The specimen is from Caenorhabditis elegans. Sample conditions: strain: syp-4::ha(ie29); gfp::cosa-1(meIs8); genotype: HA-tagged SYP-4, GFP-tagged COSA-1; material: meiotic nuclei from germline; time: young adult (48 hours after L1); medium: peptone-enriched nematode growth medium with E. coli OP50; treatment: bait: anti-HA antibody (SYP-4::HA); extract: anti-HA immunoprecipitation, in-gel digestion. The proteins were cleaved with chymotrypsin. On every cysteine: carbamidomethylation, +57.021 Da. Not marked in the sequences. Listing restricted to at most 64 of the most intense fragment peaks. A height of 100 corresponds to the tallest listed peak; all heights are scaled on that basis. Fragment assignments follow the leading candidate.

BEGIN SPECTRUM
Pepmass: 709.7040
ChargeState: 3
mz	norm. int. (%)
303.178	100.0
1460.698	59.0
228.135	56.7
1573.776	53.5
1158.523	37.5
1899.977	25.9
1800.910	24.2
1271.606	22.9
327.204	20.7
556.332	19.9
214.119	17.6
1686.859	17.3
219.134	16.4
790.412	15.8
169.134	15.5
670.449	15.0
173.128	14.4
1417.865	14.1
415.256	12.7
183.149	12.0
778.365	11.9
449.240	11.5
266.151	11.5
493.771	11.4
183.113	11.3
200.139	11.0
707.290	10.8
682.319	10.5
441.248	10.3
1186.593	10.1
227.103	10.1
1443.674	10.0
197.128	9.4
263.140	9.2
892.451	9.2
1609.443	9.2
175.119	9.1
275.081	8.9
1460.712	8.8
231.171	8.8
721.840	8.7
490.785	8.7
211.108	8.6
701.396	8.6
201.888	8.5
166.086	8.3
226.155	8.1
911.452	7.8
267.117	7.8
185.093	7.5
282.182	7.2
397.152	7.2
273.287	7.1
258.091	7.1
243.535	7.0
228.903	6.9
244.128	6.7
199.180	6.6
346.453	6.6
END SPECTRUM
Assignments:
175.119,y1+ +R
303.178,y2+ +Q
267.117,y4++ +DD
682.319,y12++
1460.698,y13+ +P
1573.776,y14+ +L
1686.859,y15+ +I
1800.910,y16+ +N
1899.977,y17+ +V
228.135,b2+ +LN
327.204,b3+ +V
441.248,b4+ +N
1186.593,y11-NH3+
1443.674,y13-NH3+
721.840,y13-H2O++
892.451,y16-NH3++
211.108,b2-NH3+
200.139,a2+
214.119,internal NV
258.091,internal PC
Candidate peptides: {"LNVNILPCIGGTSVRDDQR": "99%"}
Calculated mass: 2126.0902 Da | Error: -0.0 ppm | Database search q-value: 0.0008 | Taxon: Caenorhabditis elegans | Cleavage: one end was not made by the enzyme | Residues whose order the peaks leave open: L1-N2, C8-R15